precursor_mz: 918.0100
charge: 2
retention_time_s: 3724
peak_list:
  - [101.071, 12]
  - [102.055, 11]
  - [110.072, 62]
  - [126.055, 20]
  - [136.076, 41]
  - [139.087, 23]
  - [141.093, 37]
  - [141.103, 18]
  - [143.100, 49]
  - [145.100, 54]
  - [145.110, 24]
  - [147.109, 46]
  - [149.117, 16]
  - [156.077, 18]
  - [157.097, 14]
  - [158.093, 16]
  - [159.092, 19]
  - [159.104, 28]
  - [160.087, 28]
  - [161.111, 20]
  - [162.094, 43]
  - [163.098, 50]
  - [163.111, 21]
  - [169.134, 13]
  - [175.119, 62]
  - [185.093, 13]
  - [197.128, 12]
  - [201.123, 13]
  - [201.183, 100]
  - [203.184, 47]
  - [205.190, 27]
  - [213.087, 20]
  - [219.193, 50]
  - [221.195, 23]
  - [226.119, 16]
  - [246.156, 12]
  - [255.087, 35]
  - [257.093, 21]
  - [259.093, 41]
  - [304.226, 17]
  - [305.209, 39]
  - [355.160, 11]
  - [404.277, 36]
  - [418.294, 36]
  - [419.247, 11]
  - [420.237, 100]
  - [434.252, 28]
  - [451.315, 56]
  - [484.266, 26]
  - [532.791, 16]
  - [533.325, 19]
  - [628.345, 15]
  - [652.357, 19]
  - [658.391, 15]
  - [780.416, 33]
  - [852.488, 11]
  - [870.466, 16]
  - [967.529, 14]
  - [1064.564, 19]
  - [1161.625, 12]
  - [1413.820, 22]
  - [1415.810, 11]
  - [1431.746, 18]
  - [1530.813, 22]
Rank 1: (itraq8)-VEGLQAQALYPWR (tentative) / (itraq8)-LVC(cam)NC(cam)LVRGRGAR (speculative)
Measured neutral mass: 1834.005 Da
Peak labels, assuming the first: 175.119 y1; 136.076 Imm-Y; 404.277 b1; 159.092 Imm-W; 533.325 b2; 1431.746 y12; 158.093 y1-NH3; 101.071 Imm-Q; 102.055 Imm-E

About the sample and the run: Sample species: Homo sapiens. Digestion enzyme: trypsin. MS instrument: Q Exactive.